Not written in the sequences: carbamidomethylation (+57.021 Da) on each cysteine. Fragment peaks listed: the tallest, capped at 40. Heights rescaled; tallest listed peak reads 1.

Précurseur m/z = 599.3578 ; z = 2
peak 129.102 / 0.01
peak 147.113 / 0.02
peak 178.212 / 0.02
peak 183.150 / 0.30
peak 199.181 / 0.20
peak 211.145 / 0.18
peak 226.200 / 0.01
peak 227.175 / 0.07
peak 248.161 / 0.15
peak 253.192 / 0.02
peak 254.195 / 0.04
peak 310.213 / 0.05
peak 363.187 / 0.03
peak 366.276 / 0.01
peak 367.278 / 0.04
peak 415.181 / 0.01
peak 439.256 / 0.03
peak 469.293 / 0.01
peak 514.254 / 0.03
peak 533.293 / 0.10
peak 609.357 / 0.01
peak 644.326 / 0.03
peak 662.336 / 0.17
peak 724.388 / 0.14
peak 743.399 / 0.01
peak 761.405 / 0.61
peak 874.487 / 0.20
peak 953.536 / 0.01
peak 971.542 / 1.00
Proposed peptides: {"LLPIVEGLDTK": "firm, 99%"}
Formula: C55H96N12O17
Error: -0.5 ppm
Intensity explained: 91%
Neutral mass: 1196.701 Da
Order taken from the database: G7-L8
Annotation:
* 129.102 = y1-H2O
* 147.113 = y1
* 183.150 = int. LP-CO
* 199.181 = a2
* 211.145 = int. LP
* 227.175 = b2
* 248.161 = y2
* 310.213 = int. PIV
* 363.187 = y3
* 415.181 = int. EGLD
* 439.256 = int. PIVE
* 533.293 = y5
* 609.357 = int. PIVEGL
* 644.326 = y6-H2O
* 662.336 = y6
* 743.399 = y7-H2O
* 761.405 = y7
* 874.487 = y8
* 953.536 = y9-H2O
* 971.542 = y9

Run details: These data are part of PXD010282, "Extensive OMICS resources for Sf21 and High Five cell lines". Species in the dataset: Spodoptera frugiperda and Trichoplusia ni. Proteins were subjected to digestion with trypsin. Fragment m/z values are singly charged equivalents where a charge could be assigned, and as recorded otherwise.